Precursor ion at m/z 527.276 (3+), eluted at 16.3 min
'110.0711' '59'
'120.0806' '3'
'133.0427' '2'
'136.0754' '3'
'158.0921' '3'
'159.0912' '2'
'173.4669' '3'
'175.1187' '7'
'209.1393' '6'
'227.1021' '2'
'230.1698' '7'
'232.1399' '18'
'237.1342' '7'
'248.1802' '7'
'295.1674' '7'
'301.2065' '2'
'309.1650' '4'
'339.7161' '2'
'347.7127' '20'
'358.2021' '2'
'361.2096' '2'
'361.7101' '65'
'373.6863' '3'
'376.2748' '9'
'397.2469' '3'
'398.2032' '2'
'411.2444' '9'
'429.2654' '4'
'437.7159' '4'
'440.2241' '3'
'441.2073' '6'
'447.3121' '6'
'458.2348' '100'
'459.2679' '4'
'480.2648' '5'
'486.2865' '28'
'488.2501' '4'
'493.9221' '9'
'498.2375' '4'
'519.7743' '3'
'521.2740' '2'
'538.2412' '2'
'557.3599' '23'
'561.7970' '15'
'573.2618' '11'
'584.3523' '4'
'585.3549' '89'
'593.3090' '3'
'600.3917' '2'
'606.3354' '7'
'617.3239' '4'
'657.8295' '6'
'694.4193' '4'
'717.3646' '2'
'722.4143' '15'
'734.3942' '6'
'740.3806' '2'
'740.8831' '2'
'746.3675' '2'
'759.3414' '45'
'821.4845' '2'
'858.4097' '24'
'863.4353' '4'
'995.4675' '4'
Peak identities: 175.1187 -> y1+ +R, 232.1399 -> y2+ +G, 458.2348 -> y4+ +PE, 573.2618 -> y5+ +D, 759.3414 -> y6+ +W, 858.4097 -> y7+ +V, 995.4675 -> y8+ +H, 498.2375 -> y8++, 301.2065 -> b1+ +[TMT6plex]-A, 429.2654 -> b2+ +Q, 486.2865 -> b3+ +G, 585.3549 -> b4+ +V, 722.4143 -> b5+ +H, 361.7101 -> b5++, 821.4845 -> b6+ +V, 411.2444 -> b6++, 561.7970 -> b8++ +WD, 158.0921 -> y1-NH3+, 440.2241 -> y4-H2O+, 441.2073 -> y4-NH3+, 557.3599 -> a4+, 694.4193 -> a5+, 521.2740 -> precursor-H2O+++, 209.1393 -> internal-VH-CO, 227.1021 -> internal-PE, 237.1342 -> internal-VH, 538.2412 -> internal-HVWD, 110.0711 -> H immonium, 159.0912 -> W immonium, 230.1698 -> intact tag
Match: [TMT6plex]-AQGVHVWDPEGR, firm
Chemical formula: C67[13C]4H107N20[15N]O20
Calculated mass: 1578.8106 Da
Bond coverage: 10 of 11
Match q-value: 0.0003
Protein match: Ornithine aminotransferase (CTHT_0070940, G0SFI4)
Residues the ladder does not order: P9-E10

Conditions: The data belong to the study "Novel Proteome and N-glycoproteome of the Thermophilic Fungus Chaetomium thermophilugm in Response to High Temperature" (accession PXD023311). Sample: Thermochaetoides thermophila. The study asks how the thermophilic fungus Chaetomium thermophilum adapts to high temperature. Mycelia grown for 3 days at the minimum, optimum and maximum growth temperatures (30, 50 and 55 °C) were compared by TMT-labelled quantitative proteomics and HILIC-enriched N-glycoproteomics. Experimental condition: strain: CGMCC 3.17990; material: mycelium; medium: CCM medium; time: 3 days growth; temperature: 30, 50 and 55 °C mixed in one TMT set; fraction: 13. For digestion, trypsin was used. Data were collected with HCD fragmentation on Q Exactive Plus.